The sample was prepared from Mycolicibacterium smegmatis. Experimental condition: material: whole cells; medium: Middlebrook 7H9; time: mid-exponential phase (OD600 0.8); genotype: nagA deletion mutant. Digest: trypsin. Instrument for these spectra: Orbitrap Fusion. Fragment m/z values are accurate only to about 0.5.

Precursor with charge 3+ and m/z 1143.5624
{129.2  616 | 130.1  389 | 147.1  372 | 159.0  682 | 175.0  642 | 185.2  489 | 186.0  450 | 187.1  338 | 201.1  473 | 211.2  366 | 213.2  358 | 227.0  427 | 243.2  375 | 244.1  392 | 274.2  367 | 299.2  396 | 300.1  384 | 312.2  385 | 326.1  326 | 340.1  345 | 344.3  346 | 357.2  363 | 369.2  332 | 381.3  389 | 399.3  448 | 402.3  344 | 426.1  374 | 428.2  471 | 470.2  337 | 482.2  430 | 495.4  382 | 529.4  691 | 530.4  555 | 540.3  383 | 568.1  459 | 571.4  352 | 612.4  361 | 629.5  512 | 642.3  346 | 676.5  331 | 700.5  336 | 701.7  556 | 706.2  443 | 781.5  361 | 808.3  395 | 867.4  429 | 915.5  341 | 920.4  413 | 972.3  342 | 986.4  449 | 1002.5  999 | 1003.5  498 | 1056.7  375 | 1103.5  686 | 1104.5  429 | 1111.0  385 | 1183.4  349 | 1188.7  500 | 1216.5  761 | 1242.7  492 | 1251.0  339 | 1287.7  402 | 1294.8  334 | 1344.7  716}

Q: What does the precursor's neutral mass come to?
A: Computed: 3427.665 Da. Method: (m/z − 1.00728) × 3.

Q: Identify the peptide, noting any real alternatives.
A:
  GAEVLWEQLHDM(ox)DFVNALGALTGNMAVQQVR (confidence 0.98)

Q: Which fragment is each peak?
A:
1002.5,y9
1216.5,y11
1344.7,y13
1103.5,y10
159.0,imm(W)
175.0,y1
129.2,b2
629.5,y5
1003.5,y9 isotope
1242.7,b23(2+)
986.4,b17(2+)
1104.5,y10 isotope
1287.7,y12
274.2,y2
357.2,b4
402.3,y3
470.2,b5
700.5,y6

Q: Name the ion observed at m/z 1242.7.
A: What appears at m/z 1242.7 is b23(2+), namely the first 23 residues (GAEVLWEQLHDMDFVNALGALTG), charge 2+.